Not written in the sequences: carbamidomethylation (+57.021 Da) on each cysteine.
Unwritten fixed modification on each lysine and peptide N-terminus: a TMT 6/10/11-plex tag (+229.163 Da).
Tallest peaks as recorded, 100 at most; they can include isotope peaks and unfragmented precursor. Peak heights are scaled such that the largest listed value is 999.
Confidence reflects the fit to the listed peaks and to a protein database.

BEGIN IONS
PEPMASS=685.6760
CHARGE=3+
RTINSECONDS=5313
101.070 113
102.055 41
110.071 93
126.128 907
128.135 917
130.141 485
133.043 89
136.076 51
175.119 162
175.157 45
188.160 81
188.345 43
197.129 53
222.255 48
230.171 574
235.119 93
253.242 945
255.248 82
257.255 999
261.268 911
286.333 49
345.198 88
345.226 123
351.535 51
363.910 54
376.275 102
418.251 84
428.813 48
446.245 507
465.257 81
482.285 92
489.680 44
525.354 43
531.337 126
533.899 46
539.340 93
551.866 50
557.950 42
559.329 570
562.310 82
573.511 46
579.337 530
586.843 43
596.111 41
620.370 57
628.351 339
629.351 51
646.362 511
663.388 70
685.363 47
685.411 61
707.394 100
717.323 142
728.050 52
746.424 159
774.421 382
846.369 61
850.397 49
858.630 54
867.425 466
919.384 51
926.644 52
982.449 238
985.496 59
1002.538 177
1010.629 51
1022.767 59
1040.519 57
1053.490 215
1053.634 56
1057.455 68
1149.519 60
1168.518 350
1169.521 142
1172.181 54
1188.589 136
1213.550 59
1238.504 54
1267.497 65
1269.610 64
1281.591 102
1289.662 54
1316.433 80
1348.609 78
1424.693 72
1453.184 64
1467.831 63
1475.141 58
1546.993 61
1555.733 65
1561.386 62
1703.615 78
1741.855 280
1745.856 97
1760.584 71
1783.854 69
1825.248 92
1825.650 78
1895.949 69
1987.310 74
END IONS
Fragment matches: y1 +R at 175.119, y3 +GI at 345.226, y4 +H at 482.285, y5 +P at 579.337, y6 +Q at 707.394, y7 +C at 867.425, y8 +N(+0.98) at 982.449, y9 +A at 1053.490, y10 +D at 1168.518, y11 +L at 1281.591, b2 +SE at 446.245, b3 +I at 559.329, b4 +S at 646.362, b5 +Q at 774.421, b7 +LD at 1002.538, b9 +AN(+0.98) at 1188.589, y4-NH3 at 465.257, y5-NH3 at 562.310, y7-NH3 at 850.397, b4-H2O at 628.351, b7-NH3 at 985.496, b12-H2O at 1555.733, a2 at 418.251, a3 at 531.337, a5 at 746.424, internal-PH at 235.119, imm(Q) at 101.070, imm(E) at 102.055, imm(H) at 110.071, imm(C(cam)) at 133.043, whole tag at 230.171, reporter at 126.128, reporter at 128.135, reporter at 130.141, b4-H2O+i at 629.351, y10+i at 1169.521
Best candidate: SEISQLDAN(+0.98)CQPHGIR 99%
Mods: deamidation on N9; Calculated monoisotopic mass: 2054.0054 Da; Error: +0.4 ppm; Bond coverage: 13 of 15; Observed mass: 2054.006 Da; Order taken from the database: S1-E2, G14-I15

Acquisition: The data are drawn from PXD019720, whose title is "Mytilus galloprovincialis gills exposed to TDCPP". The sample originates from Mytilus galloprovincialis. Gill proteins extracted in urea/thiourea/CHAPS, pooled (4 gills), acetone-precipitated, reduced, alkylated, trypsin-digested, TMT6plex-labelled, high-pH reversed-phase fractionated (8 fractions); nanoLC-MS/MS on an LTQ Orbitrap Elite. Sample details: run type: fraction series; material: gills; mixed conditions: control, solvent control (acetone) and TDCPP 10 µg/L at 7 and 28 days; extract: high pH reversed-phase peptide fraction; fraction: fraction 2. Proteolytic enzyme: trypsin. Run on LTQ Orbitrap Elite.